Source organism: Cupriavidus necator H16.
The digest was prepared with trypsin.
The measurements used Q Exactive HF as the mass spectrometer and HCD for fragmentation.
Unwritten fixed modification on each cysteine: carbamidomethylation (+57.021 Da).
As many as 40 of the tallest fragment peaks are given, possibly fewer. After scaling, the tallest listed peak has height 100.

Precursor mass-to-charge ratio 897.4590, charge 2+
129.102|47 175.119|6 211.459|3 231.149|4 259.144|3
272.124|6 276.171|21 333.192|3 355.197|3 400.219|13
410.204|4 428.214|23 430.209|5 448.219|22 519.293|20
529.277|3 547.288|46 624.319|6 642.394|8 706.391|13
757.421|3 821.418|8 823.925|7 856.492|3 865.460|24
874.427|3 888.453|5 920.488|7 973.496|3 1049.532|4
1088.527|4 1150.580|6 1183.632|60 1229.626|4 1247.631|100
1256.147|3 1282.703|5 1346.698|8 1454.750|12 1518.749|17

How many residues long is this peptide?
Its length is 16 residues.

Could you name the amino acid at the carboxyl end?
Arginine (R).

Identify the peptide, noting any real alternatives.
FKGDVPTEVDGM(+15.99)LTLR
Probability: 99%

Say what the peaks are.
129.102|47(?) 175.119|6(y1) 211.459|3(?) 231.149|4(?) 259.144|3(b2-NH3)
272.124|6(GDV internal) 276.171|21(b2) 333.192|3(b3) 355.197|3(?) 400.219|13(KGDV internal)
410.204|4(?) 428.214|23(?) 430.209|5(b4-H2O) 448.219|22(b4) 519.293|20(a5)
529.277|3(b5-H2O) 547.288|46(b5) 624.319|6(y11^2) 642.394|8(y6-CH4SO) 706.391|13(y6)
757.421|3(y7-CH4SO) 821.418|8(y7) 823.925|7(y15^2) 856.492|3(y8-CH4SO) 865.460|24(precursor-CH4SO^2)
874.427|3(b8) 888.453|5(precursor-H2O^2) 920.488|7(y8) 973.496|3(b9) 1049.532|4(y9)
1088.527|4(b10) 1150.580|6(y10) 1183.632|60(y11-CH4SO) 1229.626|4(y11-H2O) 1247.631|100(y11)
1256.147|3(?) 1282.703|5(y12-CH4SO) 1346.698|8(y12) 1454.750|12(y14-CH4SO) 1518.749|17(y14)

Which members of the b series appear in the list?
b2, b3, b4, b5, b8, b9 and b10.

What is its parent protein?
Polyisoprenoid-binding protein (H16_A3121, Q0K725), residues 116 to 131.

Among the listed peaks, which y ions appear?
y1, y6, y7, y8, y9, y10, y11, y12, y14 and y15.

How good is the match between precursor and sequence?
The m/z should be 897.4587 in theory, so the error is +0.3 ppm.